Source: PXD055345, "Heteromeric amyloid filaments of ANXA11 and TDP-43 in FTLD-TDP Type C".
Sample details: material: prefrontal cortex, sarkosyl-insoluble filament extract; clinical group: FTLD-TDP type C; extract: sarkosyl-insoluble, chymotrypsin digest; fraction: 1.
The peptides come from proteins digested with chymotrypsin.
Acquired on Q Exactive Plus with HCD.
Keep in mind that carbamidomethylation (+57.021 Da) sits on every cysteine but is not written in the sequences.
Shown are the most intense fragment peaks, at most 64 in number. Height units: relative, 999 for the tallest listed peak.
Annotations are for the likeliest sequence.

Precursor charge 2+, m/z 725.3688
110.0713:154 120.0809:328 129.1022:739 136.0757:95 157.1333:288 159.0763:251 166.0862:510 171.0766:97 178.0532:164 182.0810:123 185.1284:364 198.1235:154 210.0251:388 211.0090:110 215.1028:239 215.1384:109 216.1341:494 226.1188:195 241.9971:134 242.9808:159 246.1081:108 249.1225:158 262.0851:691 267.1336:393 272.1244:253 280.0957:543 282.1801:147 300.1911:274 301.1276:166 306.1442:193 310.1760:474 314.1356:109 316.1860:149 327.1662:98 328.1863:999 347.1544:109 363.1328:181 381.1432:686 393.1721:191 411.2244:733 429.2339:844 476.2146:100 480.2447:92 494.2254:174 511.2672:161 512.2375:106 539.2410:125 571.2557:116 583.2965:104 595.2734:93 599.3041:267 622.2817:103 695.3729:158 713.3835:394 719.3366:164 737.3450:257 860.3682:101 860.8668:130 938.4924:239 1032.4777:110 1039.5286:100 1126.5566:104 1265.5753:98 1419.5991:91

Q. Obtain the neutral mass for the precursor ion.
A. By the relation M = (m/z − 1.00728) × 2, M is 1448.723 Da.

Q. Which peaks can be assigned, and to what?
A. 166.0862 y1+ +F, 267.1336 y2+ +T, 512.2375 y5+ +TSG, 737.3450 y7+ +PQ, 185.1284 b2+ +LA, 713.3835 b7+, 938.4924 b9+ +PQ, 249.1225 y2-H2O+, 306.1442 y3-H2O+, 393.1721 y4-H2O+, 494.2254 y5-H2O+, 622.2817 y6-H2O+, 719.3366 y7-H2O+, 695.3729 b7-H2O+, 511.2672 b10-H2O++, 583.2965 b12-H2O++, 157.1333 a2+, 246.1081 int. TSG, 314.1356 int. PDT, 327.1662 int. TPQ, 347.1544 int. TSGT, 120.0809 F immonium

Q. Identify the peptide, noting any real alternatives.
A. LASKPDTPQTSGTF
Estimated probability: 0.90
Lower-ranked matches: none in contention

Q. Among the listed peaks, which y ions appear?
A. y1, y2, y5 and y7.

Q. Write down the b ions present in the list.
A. b2, b7 and b9.

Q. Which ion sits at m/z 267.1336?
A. m/z 267.1336 = y2+; the last 2 residues (TF), charge 1+.